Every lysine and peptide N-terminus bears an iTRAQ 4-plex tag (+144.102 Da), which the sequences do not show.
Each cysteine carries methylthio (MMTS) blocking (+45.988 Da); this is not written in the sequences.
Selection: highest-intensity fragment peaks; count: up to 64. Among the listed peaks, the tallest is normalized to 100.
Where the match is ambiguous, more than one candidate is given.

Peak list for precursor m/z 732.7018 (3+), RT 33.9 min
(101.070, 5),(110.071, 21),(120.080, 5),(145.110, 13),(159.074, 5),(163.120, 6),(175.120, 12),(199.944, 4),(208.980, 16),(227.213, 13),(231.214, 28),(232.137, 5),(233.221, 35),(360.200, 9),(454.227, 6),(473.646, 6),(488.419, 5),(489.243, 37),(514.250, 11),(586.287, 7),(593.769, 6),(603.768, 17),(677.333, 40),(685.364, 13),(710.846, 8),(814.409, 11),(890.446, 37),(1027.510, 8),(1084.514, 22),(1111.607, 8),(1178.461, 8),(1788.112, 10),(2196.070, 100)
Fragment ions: 175.120: y1 +R | 677.333: y6 | 890.446: y9 +GGV | 1027.510: y10 +H | 514.250: y10 2+ | 1084.514: y11 +G | 232.137: b1 +S | 360.200: b3 +GA | 489.243: b4 +E | 586.287: b5 +P | 685.364: b6 +V | 814.409: b7 +E | 710.846: b14 2+ | 454.227: int PVEQ | 101.070: Q immonium | 110.071: H immonium | 120.080: F immonium | 145.110: intact tag
Proposed peptide: SGAEPVEQAVGHGGVPGFNSR
Match probability: 99%
Close rivals: none
Modifications: only the fixed ones; Chemical formula: C91[13C]3H146N29[15N]O31; Calculated monoisotopic mass: 2195.0841 Da; Intensity explained: 51%; Bonds covered: 12 of 20; Protein: Uncharacterized protein (LOC123086253, A0A3B5YSL2); Organism: Triticum aestivum; Residues the ladder does not order: G2-A3, Q8-V10, P16-S20

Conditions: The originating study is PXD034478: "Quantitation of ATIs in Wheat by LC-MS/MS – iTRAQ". Species listed for the study: Triticum aestivum and Triticum turgidum subsp. durum. Experimental condition: material: wholemeal flour (grain); extract: total extractable protein (50% 1-propanol, Tris-HCl, DTT), tryptic peptides; itraq mix: control cultivar (114, 116) and ATI-silenced line (115, 117). Enzymatic digestion was performed using trypsin. Mass spectrometer used: Q Exactive HF.